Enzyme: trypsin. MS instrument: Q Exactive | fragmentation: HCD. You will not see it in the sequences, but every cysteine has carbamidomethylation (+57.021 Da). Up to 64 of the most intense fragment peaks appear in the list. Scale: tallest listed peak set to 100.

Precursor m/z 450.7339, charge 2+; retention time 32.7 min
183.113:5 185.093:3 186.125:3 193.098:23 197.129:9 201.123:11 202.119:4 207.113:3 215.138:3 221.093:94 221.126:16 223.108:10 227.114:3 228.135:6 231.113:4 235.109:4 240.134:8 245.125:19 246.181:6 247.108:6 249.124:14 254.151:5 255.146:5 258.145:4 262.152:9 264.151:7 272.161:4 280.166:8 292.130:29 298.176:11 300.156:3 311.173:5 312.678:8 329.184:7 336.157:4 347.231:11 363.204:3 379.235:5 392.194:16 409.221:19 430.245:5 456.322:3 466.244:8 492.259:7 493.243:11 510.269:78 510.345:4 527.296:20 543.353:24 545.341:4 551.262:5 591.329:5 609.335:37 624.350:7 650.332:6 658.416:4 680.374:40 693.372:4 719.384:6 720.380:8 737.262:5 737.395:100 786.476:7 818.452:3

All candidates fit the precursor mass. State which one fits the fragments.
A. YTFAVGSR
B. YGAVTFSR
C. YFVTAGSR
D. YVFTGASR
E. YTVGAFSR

YGAVTFSR, choice B.

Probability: 99%
Peak assignments:
183.113: VT-H2O internal
193.098: a2
201.123: VT internal
207.113: FS-CO internal
221.093: b2
228.135: GAV internal
231.113: TF-H2O internal
235.109: FS internal
245.125: y2-NH3
249.124: TF internal
254.151: AVT-H2O internal
262.152: y2
272.161: AVT internal
292.130: b3
329.184: GAVT internal
336.157: TFS internal
392.194: y3-NH3
409.221: y3
492.259: y4-H2O
493.243: y4-NH3
510.269: y4
591.329: y5-H2O
609.335: y5
680.374: y6
719.384: y7-H2O
737.395: y7